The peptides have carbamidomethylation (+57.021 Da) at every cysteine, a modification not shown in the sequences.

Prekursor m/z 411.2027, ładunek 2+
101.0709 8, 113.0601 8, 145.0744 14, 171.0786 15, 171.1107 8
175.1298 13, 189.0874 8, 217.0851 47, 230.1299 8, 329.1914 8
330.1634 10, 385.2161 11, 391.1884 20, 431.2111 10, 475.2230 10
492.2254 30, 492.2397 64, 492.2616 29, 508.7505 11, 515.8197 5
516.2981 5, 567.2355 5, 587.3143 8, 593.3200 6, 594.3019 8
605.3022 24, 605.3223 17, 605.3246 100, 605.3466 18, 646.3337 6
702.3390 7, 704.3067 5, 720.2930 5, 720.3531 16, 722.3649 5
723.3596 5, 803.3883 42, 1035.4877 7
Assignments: 391.1884 = y3 +SER | 492.2397 = y4 +T | 605.3246 = y5 +L | 720.3531 = y6 +D | 217.0851 = b2 +TD | 330.1634 = b3 +L | 431.2111 = b4 +T | 475.2230 = y4-NH3 | 587.3143 = y5-H2O | 702.3390 = y6-H2O | 189.0874 = a2
ID: TDLTSER
Chance of being right: 98%
Modified residues: none
Monoisotopic mass: 820.3927 Da
Share of listed intensity explained: 48%
Bonds covered: 4 of 6
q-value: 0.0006
Order taken from the database: S5-R7

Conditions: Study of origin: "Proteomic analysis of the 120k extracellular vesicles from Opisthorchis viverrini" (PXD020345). Origin (species): Opisthorchis viverrini. Recorded for this sample: material: 120k extracellular vesicles from adult worm excretory/secretory products; medium: RPMI 1640 with 1% glucose; extract: intravesicular cargo proteins (sonication release); fraction: gel slice 4. Digested with trypsin. Measurements were performed with TripleTOF 6600 as the instrument.